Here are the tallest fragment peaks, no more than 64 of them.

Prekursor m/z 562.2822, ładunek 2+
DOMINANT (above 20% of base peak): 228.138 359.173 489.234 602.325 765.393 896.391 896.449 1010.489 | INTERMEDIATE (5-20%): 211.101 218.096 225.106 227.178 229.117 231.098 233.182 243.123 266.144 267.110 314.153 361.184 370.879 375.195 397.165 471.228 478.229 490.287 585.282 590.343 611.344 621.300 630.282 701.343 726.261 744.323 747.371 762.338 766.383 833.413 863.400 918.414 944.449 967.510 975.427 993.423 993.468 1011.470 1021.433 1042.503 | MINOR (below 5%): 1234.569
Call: LNMYIQGER (0.99)
Mods: none
Molecular formula: C48H78N14O15S
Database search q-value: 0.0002
Observed mass: 1122.550 Da
Stretches of unproven order: G7-R9
Peak annotations:
y3	361.184
y4	489.234
y5	602.325
y6	765.393
y8	1010.489
b2	228.138
b3	359.173
y4-H2O	471.228
y6-H2O	747.371

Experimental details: The origin of the sample is Oncorhynchus mykiss. Posterior intestinal mucosa scraped, pooled from 3 fish, lysed in urea/thiourea/CHAPS buffer, FASP digestion with trypsin/Lys-C, iRT peptides spiked; microflow C18 LC on TripleTOF 5600+, information-dependent acquisition (Top-40) for library, SWATH for quantification. The peptides come from proteins digested with trypsin. Instrument used: TripleTOF 5600.